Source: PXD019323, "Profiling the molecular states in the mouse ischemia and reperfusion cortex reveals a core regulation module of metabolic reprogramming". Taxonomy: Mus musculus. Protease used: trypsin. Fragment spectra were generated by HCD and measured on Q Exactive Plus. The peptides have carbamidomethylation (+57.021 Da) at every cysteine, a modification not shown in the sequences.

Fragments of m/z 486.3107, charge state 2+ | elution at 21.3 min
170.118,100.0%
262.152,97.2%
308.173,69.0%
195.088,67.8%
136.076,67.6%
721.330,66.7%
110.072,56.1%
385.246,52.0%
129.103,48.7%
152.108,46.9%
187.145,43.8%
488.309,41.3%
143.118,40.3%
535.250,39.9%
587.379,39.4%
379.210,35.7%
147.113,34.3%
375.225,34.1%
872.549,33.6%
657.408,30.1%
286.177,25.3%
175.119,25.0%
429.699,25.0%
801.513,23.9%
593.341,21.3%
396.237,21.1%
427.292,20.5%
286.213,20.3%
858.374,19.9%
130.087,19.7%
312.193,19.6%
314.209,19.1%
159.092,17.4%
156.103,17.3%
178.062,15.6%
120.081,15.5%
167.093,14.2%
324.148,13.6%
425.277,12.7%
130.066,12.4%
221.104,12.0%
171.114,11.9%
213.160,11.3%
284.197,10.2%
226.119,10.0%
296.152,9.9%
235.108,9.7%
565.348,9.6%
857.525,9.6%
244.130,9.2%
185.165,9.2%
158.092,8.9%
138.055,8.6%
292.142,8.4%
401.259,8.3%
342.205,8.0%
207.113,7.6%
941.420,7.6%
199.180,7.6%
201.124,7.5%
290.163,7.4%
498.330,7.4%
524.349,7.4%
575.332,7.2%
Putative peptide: VAK[+86.0368]VLLDK
Confidence: 90%
Modified residues: hydroxyisobutyrylation on K3 | Molecular formula: C45H82N10O13 | Calculated monoisotopic mass: 970.6063 Da | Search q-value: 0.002 | Measured neutral mass: 970.607 Da | Stretches of unproven order: L6-D7
Ion assignments:
| m/z | ion |
|---|---|
| 129.10 | y1-H2O |
| 130.09 | y1-NH3 |
| 143.12 | a2 |
| 147.11 | y1 |
| 171.11 | b2 |
| 244.13 | y2-H2O |
| 342.21 | internal LLD |
| 375.23 | y3 |
| 385.25 | b3 |
| 401.26 | y6++ |
| 427.29 | internal K[+86.0368]VL |
| 488.31 | y4 |
| 498.33 | internal AK[+86.0368]VL |
| 587.38 | y5 |
| 801.51 | y6 |
| 872.55 | y7 |